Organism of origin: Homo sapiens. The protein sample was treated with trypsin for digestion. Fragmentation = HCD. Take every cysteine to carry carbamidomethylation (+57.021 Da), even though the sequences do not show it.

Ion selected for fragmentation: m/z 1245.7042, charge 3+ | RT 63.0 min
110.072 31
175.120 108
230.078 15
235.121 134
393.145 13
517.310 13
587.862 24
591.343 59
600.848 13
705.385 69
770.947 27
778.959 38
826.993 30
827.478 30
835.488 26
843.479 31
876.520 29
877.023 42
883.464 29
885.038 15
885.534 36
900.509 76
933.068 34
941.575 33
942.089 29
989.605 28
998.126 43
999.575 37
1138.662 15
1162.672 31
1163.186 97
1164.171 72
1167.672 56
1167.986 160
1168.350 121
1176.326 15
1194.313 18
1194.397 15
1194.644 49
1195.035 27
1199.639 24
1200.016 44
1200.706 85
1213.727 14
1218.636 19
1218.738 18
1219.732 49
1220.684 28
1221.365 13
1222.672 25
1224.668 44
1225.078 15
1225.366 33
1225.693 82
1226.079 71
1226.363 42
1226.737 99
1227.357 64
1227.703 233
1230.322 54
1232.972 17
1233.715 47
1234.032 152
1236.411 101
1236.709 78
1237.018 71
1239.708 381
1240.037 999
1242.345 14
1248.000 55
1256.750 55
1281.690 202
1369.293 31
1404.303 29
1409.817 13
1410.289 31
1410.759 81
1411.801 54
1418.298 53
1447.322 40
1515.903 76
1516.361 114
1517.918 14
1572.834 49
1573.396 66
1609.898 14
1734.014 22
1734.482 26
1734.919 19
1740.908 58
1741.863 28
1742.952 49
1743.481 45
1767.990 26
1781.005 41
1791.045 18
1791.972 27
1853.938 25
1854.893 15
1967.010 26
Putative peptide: HPSIRNPVSLVVTRLVILGSGEEGPQVGPSAAQTLR (90%)
Formula: C163H276N50O50; Calculated mass: 3734.0591 Da; Precursor mass error: +8.5 ppm; Explained intensity: 54%; Backbone bonds with an ion: 18 of 35; Taxon: Homo sapiens; Order not shown by the fragments: S3-R5, P7-V11, V12-R14, G19-E22, P25-Q26, P29-A32, Q33-L35
Matched peaks:
m/z 110.072: imm(H)
m/z 175.120: y1+
m/z 235.121: b2+
m/z 517.310: y4+
m/z 591.343: b5+
m/z 600.848: b11++
m/z 705.385: b6+
m/z 778.959: b14++
m/z 826.993: b15-NH3++
m/z 835.488: b15++
m/z 843.479: y8+
m/z 876.520: b16-NH3++
m/z 877.023: b16-NH3++ M+1
m/z 883.464: y9-NH3+
m/z 885.038: b16++
m/z 900.509: y9+
m/z 933.068: b17-NH3++
m/z 941.575: b17++
m/z 989.605: b18-NH3++
m/z 998.126: b18++
m/z 999.575: y10+
m/z 1163.186: b22++
m/z 1167.672: y34+++
m/z 1200.016: y35+++
m/z 1200.706: b11+
m/z 1224.668: y12+
m/z 1227.703: b23++
m/z 1239.708: p-H2O+++
m/z 1240.037: p-NH3+++
m/z 1281.690: y13+
m/z 1409.817: b27-NH3++
m/z 1410.759: y14+
m/z 1418.298: b27++
m/z 1609.898: b32++
m/z 1781.005: b35++
m/z 1853.938: y19+
m/z 1967.010: y20+